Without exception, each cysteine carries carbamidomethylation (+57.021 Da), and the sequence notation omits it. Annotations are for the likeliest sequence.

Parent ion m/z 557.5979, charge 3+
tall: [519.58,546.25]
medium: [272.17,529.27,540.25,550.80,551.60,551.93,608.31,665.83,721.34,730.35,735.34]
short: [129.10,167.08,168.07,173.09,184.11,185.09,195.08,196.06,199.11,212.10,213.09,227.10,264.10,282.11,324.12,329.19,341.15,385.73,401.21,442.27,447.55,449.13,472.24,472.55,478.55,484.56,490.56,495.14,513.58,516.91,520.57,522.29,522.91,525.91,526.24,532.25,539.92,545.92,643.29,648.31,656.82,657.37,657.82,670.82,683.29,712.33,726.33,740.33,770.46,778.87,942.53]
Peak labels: 272.17 [y2 +PR] | 401.21 [y3 +E] | 529.27 [y4 +Q] | 657.37 [y5 +K] | 329.19 [y5^2] | 385.73 [y6^2 +L] | 442.27 [y7^2 +L] | 522.29 [y8^2 +C] | 550.80 [y9^2 +G] | 608.31 [y10^2 +D] | 665.83 [y11^2 +D] | 730.35 [y12^2 +E] | 778.87 [y13^2 +P] | 519.58 [y13^3] | 212.10 [b2 +NP] | 341.15 [b3 +E] | 656.82 [y11-18^2] | 721.34 [y12-18^2] | 195.08 [b2-17] | 324.12 [b3-17] | 740.33 [b13-17^2] | 184.11 [a2] | 551.60 [prec-18^3] | 551.93 [prec-17^3] | 199.11 [int(PE-28)] | 227.10 [int(PE)]
Best match: NPEDDGCLLKQEPR
Conf.: confident
Next best: none in contention
PTMs: only the fixed ones
Calculated monoisotopic mass: 1669.7730 Da
Precursor mass error: -0.7 ppm
Observed mass: 1669.772 Da
Order not fixed by the main ion series: P13-R14

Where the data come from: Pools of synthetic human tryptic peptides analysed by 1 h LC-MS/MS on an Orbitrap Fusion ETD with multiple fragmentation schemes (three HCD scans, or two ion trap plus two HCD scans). Experimental condition: run type: standard. How were the ions fragmented? By HCD. Sample: chemically synthesised peptides.